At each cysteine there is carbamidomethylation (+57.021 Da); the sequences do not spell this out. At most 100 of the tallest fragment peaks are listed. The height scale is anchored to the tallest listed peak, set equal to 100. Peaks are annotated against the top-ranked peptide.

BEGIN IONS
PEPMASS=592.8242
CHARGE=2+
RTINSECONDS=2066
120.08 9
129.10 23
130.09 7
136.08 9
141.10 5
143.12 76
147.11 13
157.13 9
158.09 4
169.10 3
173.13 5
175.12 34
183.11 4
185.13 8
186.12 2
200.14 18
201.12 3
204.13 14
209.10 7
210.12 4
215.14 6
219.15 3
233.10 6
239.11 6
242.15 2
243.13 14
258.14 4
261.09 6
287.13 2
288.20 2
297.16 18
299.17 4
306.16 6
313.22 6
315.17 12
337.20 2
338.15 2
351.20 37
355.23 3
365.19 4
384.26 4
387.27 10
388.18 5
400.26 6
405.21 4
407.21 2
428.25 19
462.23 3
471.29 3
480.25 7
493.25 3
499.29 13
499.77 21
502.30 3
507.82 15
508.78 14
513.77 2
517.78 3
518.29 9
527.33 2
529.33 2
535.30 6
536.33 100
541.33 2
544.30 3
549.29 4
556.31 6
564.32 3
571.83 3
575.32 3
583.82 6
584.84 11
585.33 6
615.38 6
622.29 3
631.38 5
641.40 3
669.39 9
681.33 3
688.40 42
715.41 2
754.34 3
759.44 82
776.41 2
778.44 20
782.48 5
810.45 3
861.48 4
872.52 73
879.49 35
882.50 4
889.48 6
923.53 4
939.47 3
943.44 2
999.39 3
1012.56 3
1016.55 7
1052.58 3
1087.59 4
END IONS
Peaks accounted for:
175.12: y1 +R
288.20: y2 +I
387.27: y3 +V
502.30: y4 +D
615.38: y5 +L
778.44: y6 +Y
879.49: y7 +T
1016.55: y8 +H
508.78: y8(2+)
1087.59: y9 +A
544.30: y9(2+)
169.10: b2 +PA
306.16: b3 +H
407.21: b4 +T
158.09: y1-NH3
861.48: y7-H2O
499.77: y8-H2O(2+)
535.30: y9-H2O(2+)
141.10: a2
583.82: prec-H2O(2+)
136.08: imm(Y)
Interpretation: PAHTYLDVIR
Posterior probability: 99%
Calculated mass: 1183.6350 Da
Mass error: -0.9 ppm
Matched intensity: 20%
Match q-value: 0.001
Observed mass: 1183.634 Da

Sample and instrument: Conditions of this sample: organism: Metallosphaera javensis; material: whole cells; treatment: none (host monoculture). Digestion enzyme: trypsin. Instrument: Orbitrap Exploris 480 (fragmentation by HCD).